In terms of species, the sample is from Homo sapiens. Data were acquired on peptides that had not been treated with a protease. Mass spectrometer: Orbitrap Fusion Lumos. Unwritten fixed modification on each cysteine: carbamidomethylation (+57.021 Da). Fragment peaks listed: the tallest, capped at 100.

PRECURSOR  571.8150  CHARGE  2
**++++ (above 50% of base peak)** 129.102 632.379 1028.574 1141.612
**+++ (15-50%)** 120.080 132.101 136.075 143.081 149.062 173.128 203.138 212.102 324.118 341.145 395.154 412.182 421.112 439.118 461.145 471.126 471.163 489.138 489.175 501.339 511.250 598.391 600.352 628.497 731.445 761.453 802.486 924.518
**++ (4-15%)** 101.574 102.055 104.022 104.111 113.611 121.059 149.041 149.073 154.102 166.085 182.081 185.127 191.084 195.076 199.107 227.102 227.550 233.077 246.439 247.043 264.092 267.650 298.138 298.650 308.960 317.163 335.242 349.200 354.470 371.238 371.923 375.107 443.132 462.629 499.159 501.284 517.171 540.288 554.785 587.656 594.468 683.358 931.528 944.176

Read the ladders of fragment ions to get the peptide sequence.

Precursor m/z 571.8150 at 2+ works out to 1141.615 Da neutral mass.

The y series is read from the C-terminus and starts from water plus a proton (19.018):
y1 132.101: +113.083 = L/I
y2 203.138: +71.037 = A
y(n) 501.339: +298.201 = a gap that this step does not resolve
y(n) 632.379: +131.040 = M
y(n) 731.445: +99.066 = V
y(n) 802.486: +71.041 = A
y(n) 931.528: +129.042 = E
y(n) 1028.574: +97.046 = P
From the last y ion to the whole peptide (MH+): 114.05 = N

Reading the b ions from the N-terminus, with a proton (1.007) as the start:
b2 212.102: +211.095 = a gap that may be N + P (this step gives no order)
b3 341.145: +129.043 = E
b4 412.182: +71.037 = A
b5 511.250: +99.068 = V

Sequence with mass gaps: NPEAVM[gap 298.201]AL. Any L could be I.

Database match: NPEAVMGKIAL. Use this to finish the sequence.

298.201 = GKI (calculated 298.200)
Peptide mass: 1141.617 Da (calculated).

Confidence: 99%
Explained peaks: [(102.055, "immonium E"), (132.101, "y1"), (185.127, "y2-H2O"), (195.076, "b2-NH3"), (203.138, "y2"), (212.102, "b2"), (298.138, "PEA internal"), (317.163, "MGK internal"), (324.118, "b3-NH3"), (341.145, "b3"), (395.154, "b4-NH3"), (412.182, "b4"), (501.339, "y5"), (511.250, "b5"), (632.379, "y6"), (731.445, "y7"), (802.486, "y8"), (931.528, "y9"), (1028.574, "y10")]